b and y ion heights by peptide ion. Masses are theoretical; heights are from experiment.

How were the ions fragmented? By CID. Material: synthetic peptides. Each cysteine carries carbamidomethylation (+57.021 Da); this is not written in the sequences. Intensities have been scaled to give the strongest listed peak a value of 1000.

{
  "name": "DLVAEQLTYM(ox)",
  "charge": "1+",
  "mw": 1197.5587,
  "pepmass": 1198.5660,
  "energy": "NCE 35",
  "peaks": [[399.224,19,"b4"],[430.164,18,"y3"],[528.266,40,"b5"],[543.248,101,"y4"],[656.325,92,"b6"],[671.307,112,"y5"],[769.409,516,"b7"],[800.349,69,"y6"],[870.457,595,"b8"],[871.387,182,"y7"],[970.455,98,"y8"],[1033.520,1000,"b9"],[1083.539,200,"y9"]]
}

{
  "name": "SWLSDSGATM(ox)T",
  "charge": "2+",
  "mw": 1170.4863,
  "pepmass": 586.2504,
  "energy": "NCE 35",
  "peaks": [[267.101,275,"y2"],[274.119,935,"b2"],[368.149,638,"y3"],[387.203,850,"b3"],[439.186,186,"y4"],[474.235,493,"b4"],[496.207,854,"y5"],[589.262,29,"b5"],[676.294,623,"b6"],[698.266,582,"y7"],[733.315,176,"b7"],[785.298,1000,"y8"],[804.352,705,"b8"],[898.382,279,"y9"],[905.400,292,"b9"],[1052.435,943,"b10"]]
}

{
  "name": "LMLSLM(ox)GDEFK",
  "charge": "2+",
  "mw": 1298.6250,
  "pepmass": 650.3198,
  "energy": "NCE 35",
  "peaks": [[245.132,280,"b2"],[294.181,97,"y2"],[298.140,2,"y5²⁺"],[358.216,104,"b3"],[371.657,5,"y6²⁺"],[423.224,56,"y3"],[428.199,39,"y7²⁺"],[445.248,69,"b4"],[471.715,8,"y8²⁺"],[528.258,817,"y9²⁺"],[538.251,42,"y4"],[558.332,74,"b5"],[593.778,134,"y10²⁺"],[595.272,307,"y5"],[705.367,109,"b6"],[742.308,394,"y6"],[762.389,20,"b7"],[855.392,238,"y7"],[877.416,62,"b8"],[942.424,848,"y8"],[1006.458,104,"b9"],[1055.508,1000,"y9"],[1153.527,83,"b10"],[1186.548,28,"y10"]]
}

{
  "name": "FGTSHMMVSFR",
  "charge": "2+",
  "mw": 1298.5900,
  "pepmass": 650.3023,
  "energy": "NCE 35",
  "peaks": [[205.097,18,"b2"],[306.145,39,"b3"],[320.168,67,"y5²⁺"],[322.187,76,"y2"],[331.142,32,"b6²⁺"],[385.688,27,"y6²⁺"],[393.177,31,"b4"],[396.662,10,"b7²⁺"],[409.219,520,"y3"],[446.196,75,"b8²⁺"],[454.217,436,"y7²⁺"],[497.733,280,"y8²⁺"],[508.288,386,"y4"],[530.236,343,"b5"],[548.257,375,"y9²⁺"],[563.246,60,"b10²⁺"],[576.768,352,"y10²⁺"],[639.328,707,"y5"],[661.276,192,"b6"],[770.369,1000,"y6"],[792.317,271,"b7"],[891.385,313,"b8"],[907.428,513,"y7"],[978.417,60,"b9"],[994.460,209,"y8"],[1095.507,31,"y9"],[1125.486,239,"b10"],[1152.529,87,"y10"]]
}

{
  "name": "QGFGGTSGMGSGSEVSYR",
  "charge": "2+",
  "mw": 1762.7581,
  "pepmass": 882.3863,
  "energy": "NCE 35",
  "peaks": [[333.156,29,"b3"],[338.182,78,"y2"],[390.177,23,"b4"],[425.214,521,"y3"],[447.199,13,"b5"],[524.283,240,"y4"],[536.740,10,"y10²⁺"],[548.246,15,"b6"],[565.251,13,"y11²⁺"],[635.278,52,"b7"],[653.325,120,"y5"],[659.291,7,"y13²⁺"],[687.801,17,"y14²⁺"],[692.300,25,"b8"],[716.312,58,"y15²⁺"],[740.357,116,"y6"],[789.846,147,"y16²⁺"],[797.379,424,"y7"],[818.357,88,"y17²⁺"],[823.340,66,"b9"],[884.411,5,"y8"],[941.432,1000,"y9"],[967.394,28,"b11"],[1024.415,9,"b12"],[1072.473,193,"y10"],[1111.447,26,"b13"],[1129.494,562,"y11"],[1216.526,398,"y12"],[1240.490,44,"b14"],[1317.574,73,"y13"],[1339.558,96,"b15"],[1374.595,73,"y14"],[1426.590,9,"b16"],[1431.617,136,"y15"],[1589.654,26,"b17"]]
}

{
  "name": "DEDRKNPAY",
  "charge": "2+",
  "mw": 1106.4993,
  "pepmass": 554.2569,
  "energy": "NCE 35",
  "peaks": [[182.081,34,"y1"],[245.077,48,"b2"],[253.118,24,"y2"],[350.171,253,"y3"],[360.104,34,"b3"],[374.709,170,"y6²⁺"],[379.675,34,"b6²⁺"],[428.201,44,"b7²⁺"],[432.222,339,"y7²⁺"],[463.720,1000,"b8²⁺"],[464.214,1000,"y4"],[496.743,457,"y8²⁺"],[516.205,60,"b4"],[592.309,28,"y5"],[644.300,139,"b5"],[748.410,39,"y6"],[758.343,371,"b6"],[855.396,4,"b7"],[863.437,18,"y7"],[926.433,7,"b8"]]
}

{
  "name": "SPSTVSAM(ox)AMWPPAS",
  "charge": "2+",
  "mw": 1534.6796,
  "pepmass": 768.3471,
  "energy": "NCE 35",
  "peaks": [[272.124,3,"b3"],[274.140,23,"y3"],[371.193,267,"y4"],[373.172,8,"b4"],[472.240,61,"b5"],[557.272,124,"y5"],[559.272,35,"b6"],[630.309,72,"b7"],[759.349,1000,"y7"],[848.382,16,"b9"],[906.385,95,"y8"],[977.422,36,"y9"],[979.422,127,"b10"],[1064.454,145,"y10"],[1163.522,32,"y11"],[1165.502,542,"b11"],[1262.554,33,"b12"],[1264.570,10,"y12"],[1351.602,13,"y13"],[1359.607,2,"b13"],[1448.655,1,"y14"]]
}

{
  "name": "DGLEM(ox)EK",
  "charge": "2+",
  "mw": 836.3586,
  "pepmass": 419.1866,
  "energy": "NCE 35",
  "peaks": [[147.113,78,"y1"],[173.056,55,"b2"],[276.155,70,"y2"],[286.140,197,"b3"],[333.162,147,"y5²⁺"],[361.673,70,"y6²⁺"],[423.191,52,"y3"],[552.233,1000,"y4"],[562.218,21,"b5"],[665.317,152,"y5"],[691.260,61,"b6"],[722.339,14,"y6"]]
}

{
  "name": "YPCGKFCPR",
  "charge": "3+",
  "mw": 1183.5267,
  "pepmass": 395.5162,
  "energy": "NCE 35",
  "peaks": [[175.119,6,"y1"],[216.605,6,"y3²⁺"],[261.123,61,"b2"],[272.172,42,"y2"],[290.139,15,"y4²⁺"],[303.639,25,"b5²⁺"],[354.187,16,"y5²⁺"],[377.173,49,"b6²⁺"],[382.697,137,"y6²⁺"],[421.154,23,"b3"],[432.202,27,"y3"],[457.188,35,"b7²⁺"],[462.713,714,"y7²⁺"],[478.175,6,"b4"],[505.715,5,"b8²⁺"],[511.239,1000,"y8²⁺"],[579.271,37,"y4"],[606.270,16,"b5"],[707.366,4,"y5"],[753.339,1,"b6"],[764.387,16,"y6"],[913.370,1,"b7"],[924.418,1,"y7"]]
}

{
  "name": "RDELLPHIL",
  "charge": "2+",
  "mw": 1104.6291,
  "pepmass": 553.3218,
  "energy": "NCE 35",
  "peaks": [[240.152,1,"y4²⁺"],[245.186,22,"y2"],[272.135,9,"b2"],[314.177,3,"b5²⁺"],[353.237,2,"y6²⁺"],[362.703,10,"b6²⁺"],[382.245,13,"y3"],[401.178,7,"b3"],[431.233,1000,"b7²⁺"],[475.271,28,"y8²⁺"],[479.298,164,"y4"],[487.775,603,"b8²⁺"],[514.262,17,"b4"],[592.382,7,"y5"],[627.346,287,"b5"],[705.466,8,"y6"],[724.399,34,"b6"],[834.508,4,"y7"],[861.458,107,"b7"],[949.535,1,"y8"],[974.542,24,"b8"]]
}

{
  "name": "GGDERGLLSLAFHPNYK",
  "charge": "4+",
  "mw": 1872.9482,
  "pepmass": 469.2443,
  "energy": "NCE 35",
  "peaks": [[147.113,4,"y1"],[212.613,2,"y3²⁺"],[220.115,1,"y5³⁺"],[230.077,41,"b3"],[258.114,5,"b5²⁺"],[261.140,17,"y4²⁺"],[269.138,6,"y6³⁺"],[310.176,1,"y2"],[330.512,31,"y8³⁺"],[343.167,190,"b7²⁺"],[359.522,164,"y9³⁺"],[397.217,330,"y10³⁺"],[399.709,323,"b8²⁺"],[403.203,73,"y6²⁺"],[424.219,13,"y3"],[434.912,38,"y11³⁺"],[438.722,370,"y7²⁺"],[443.225,49,"b9²⁺"],[451.902,46,"b13³⁺"],[453.919,43,"y12³⁺"],[484.253,1,"b14³⁺"],[495.264,193,"y8²⁺"],[499.767,32,"b10²⁺"],[505.953,46,"y13³⁺"],[515.221,38,"b5"],[521.272,72,"y4"],[522.267,21,"b15³⁺"],[535.285,29,"b11²⁺"],[538.780,787,"y9²⁺"],[548.967,299,"y14³⁺"],[572.242,25,"b6"],[576.622,12,"b16³⁺"],[587.309,1000,"y15³⁺"],[595.322,759,"y10²⁺"],[606.316,47,"y16³⁺"],[651.864,11,"y11²⁺"],[658.331,23,"y5"],[677.349,11,"b13²⁺"],[680.375,20,"y12²⁺"],[685.326,164,"b7"],[758.425,1,"y13²⁺"],[782.897,3,"b15²⁺"],[798.410,59,"b8"],[805.399,17,"y6"],[822.946,1,"y14²⁺"],[876.436,10,"y7"],[885.442,9,"b9"],[989.520,1,"y8"],[1069.564,1,"b11"],[1189.636,1,"y10"]]
}